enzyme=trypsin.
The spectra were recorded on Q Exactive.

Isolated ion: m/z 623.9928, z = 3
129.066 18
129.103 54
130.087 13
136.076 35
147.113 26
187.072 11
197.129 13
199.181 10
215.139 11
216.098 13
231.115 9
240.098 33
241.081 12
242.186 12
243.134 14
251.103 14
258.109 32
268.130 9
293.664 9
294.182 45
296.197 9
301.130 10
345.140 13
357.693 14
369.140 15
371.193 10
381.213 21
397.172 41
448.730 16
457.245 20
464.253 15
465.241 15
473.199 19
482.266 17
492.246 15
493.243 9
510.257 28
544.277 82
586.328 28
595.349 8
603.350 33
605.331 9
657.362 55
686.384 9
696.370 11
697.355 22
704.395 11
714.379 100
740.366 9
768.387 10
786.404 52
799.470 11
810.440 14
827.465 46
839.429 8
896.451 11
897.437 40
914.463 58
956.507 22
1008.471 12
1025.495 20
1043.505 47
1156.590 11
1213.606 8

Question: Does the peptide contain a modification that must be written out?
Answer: No, nothing to report.

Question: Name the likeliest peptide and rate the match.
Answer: KISQEQIEQEISYFK
Probability correct: 99%

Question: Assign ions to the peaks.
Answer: 147.113 y1 +K; 294.182 y2 +F; 457.245 y3 +Y; 544.277 y4 +S; 657.362 y5 +I; 786.404 y6 +E; 914.463 y7 +Q; 1043.505 y8 +E; 1156.590 y9 +I; 242.186 b2 +KI; 293.664 b5^2 +SQE; 714.379 b6 +Q; 357.693 b6^2; 827.465 b7 +I; 956.507 b8 +E; 1213.606 b10 +QE; 129.103 y1-H2O; 130.087 y1-NH3; 768.387 y6-H2O; 896.451 y7-H2O; 897.437 y7-NH3; 448.730 y7-H2O^2; 1025.495 y8-H2O; 696.370 b6-H2O; 697.355 b6-NH3; 810.440 b7-NH3; 686.384 a6; 799.470 a7; 215.139 int. IE-CO; 216.098 int. SQ; 240.098 int. QE-H2O; 243.134 int. IE; 251.103 int. SY; 258.109 int. QE; 345.140 int. SQE; 371.193 int. EQI; 473.199 int. SQEQ; 136.076 Imm-Y

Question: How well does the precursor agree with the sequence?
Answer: The computed m/z is 623.9913; the error is therefore +2.4 ppm.

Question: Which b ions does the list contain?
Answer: b2, b5, b6, b7, b8 and b10.

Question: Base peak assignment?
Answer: m/z 714.379 is assigned as b6, that is, the first 6 residues (KISQEQ), charge 1+.

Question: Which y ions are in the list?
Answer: y1, y2, y3, y4, y5, y6, y7, y8 and y9.